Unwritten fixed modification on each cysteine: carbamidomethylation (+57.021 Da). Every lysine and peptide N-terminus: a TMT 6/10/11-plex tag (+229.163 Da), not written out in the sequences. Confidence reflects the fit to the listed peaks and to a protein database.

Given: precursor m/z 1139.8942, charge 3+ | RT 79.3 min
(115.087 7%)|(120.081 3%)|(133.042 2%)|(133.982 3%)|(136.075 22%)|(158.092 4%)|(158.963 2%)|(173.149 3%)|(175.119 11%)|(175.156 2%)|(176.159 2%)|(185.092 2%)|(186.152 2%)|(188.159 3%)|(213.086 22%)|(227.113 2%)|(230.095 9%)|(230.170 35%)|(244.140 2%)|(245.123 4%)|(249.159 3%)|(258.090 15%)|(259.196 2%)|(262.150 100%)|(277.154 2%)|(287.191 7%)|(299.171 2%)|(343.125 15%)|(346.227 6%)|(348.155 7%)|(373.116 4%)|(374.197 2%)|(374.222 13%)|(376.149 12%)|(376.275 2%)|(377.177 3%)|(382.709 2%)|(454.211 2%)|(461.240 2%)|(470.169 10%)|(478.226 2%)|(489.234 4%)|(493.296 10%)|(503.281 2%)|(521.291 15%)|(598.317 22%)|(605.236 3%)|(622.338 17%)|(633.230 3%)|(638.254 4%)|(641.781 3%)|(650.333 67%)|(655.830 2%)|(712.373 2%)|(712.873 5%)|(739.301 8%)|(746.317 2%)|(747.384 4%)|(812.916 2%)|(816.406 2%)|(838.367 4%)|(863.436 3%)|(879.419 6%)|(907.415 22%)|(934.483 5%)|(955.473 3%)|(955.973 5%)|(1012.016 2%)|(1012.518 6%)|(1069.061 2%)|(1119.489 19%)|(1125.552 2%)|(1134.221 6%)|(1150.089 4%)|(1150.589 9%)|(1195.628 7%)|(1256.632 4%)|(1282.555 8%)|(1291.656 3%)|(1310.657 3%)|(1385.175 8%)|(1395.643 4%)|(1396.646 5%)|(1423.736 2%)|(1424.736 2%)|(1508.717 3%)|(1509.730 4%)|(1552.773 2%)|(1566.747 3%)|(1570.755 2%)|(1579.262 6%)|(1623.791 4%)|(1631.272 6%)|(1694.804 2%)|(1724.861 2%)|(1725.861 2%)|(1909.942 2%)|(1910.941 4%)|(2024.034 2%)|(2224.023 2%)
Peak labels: 120.081 = imm. F, 133.042 = imm. C(cam), 136.075 = imm. Y, 158.092 = y1-NH3, 175.119 = y1, 185.092 = PD-CO internal, 213.086 = PD internal, 230.095 = PC-CO internal, 230.170 = cleaved tag, 244.140 = y2-H2O, 245.123 = y2-NH3, 249.159 = YI-CO internal, 258.090 = PC internal, 259.196 = a1, 262.150 = y2, 277.154 = YI internal, 287.191 = b1, 299.171 = LGQ internal, 346.227 = a2, 373.116 = CPD internal, 374.222 = b2, 376.149 = PDY internal, 377.177 = y3, 470.169 = PCPD internal, 478.226 = y4, 489.234 = PDYI internal, 493.296 = a3, 503.281 = b3-H2O, 521.291 = b3, 598.317 = y8^2, 622.338 = a4, 633.230 = PCPDY internal, 638.254 = y5, 650.333 = b4, 655.830 = y9^2, 712.373 = y10^2, 739.301 = y6, 746.317 = PCPDYI internal, 747.384 = b5, 838.367 = y7, 879.419 = a6, 907.415 = b6, 955.473 = y15^2, 955.973 = y15^2 isotope, 1012.016 = y16^2, 1119.489 = b8, 1134.221 = parent-NH3^3, 1150.089 = y18^2, 1150.589 = y18^2 isotope, 1195.628 = y8, 1282.555 = b9, 1310.657 = y9, 1395.643 = b10, 1396.646 = b10 isotope, 1423.736 = y10, 1424.736 = y10 isotope, 1508.717 = b11, 1509.730 = b11 isotope, 1552.773 = y11, 1724.861 = y13, 1725.861 = y13 isotope, 1909.942 = y15, 1910.941 = y15 isotope
Best candidate: GSFEPCPDYILGQTAEIDKVTCTDSR (secure)
Calculated monoisotopic mass: 3416.6634 Da; Precursor error: -0.8 ppm; Explained intensity: 82%; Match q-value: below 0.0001; From protein: Leucine-rich repeat flightless-interacting protein 1 (Lrrfip1, Q3UZ39)

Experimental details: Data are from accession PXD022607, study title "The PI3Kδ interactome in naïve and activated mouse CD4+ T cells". The sample originates from Mus musculus. Experimental condition: material: CD4+ T cell blasts; extract: streptavidin affinity purification; mixed: p110δ-AviTag vs control pull-down, unstimulated vs TCR-stimulated. Proteolysis was carried out with trypsin. Measured on Q Exactive Plus (HCD).